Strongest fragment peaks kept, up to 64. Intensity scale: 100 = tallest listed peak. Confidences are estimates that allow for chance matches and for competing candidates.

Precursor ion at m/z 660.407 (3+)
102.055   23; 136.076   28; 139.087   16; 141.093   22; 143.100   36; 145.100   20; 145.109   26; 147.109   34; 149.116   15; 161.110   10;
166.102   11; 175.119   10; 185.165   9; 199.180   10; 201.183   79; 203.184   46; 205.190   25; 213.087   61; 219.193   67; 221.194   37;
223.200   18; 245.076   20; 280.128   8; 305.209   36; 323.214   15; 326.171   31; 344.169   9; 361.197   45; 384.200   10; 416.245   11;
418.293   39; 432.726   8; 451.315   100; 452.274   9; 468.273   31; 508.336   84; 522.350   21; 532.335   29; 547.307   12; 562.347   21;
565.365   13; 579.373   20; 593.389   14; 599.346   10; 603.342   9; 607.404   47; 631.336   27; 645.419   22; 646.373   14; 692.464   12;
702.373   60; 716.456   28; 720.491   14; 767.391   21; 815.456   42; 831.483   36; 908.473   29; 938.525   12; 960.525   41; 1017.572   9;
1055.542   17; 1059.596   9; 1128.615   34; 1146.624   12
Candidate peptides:
  (itraq8)-LNLADEVSLIVGK(itraq8) (prob. 0.90)
Elemental formula: C75[13C]14H155N21[15N]2O26; Monoisotopic mass: 1978.1924 Da; Cleavages seen: 12 of 12; Protein match: Carboxypeptidase A2 (MAE_15810, B0JV69); Protein positions: 482-494; Precursor neutral mass: 1978.199 Da; Order not fixed by the main ion series: none
Interpreted peaks: 451.32 -> y1, 508.34 -> y2, 607.40 -> y3, 720.49 -> y4, 418.29 -> b1, 532.34 -> b2, 645.42 -> b3, 716.46 -> b4, 831.48 -> b5, 960.53 -> b6, 1059.60 -> b7, 1146.62 -> b8, 1128.62 -> b8-18, 102.06 -> imm(E), 305.21 -> cleaved tag

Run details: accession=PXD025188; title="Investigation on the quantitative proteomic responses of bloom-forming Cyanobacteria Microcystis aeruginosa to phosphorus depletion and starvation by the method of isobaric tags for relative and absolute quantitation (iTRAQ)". The analysed material came from Microcystis aeruginosa. Proteolysis was carried out with trypsin. Note that the data were acquired on Q Exactive HF with HCD fragmentation.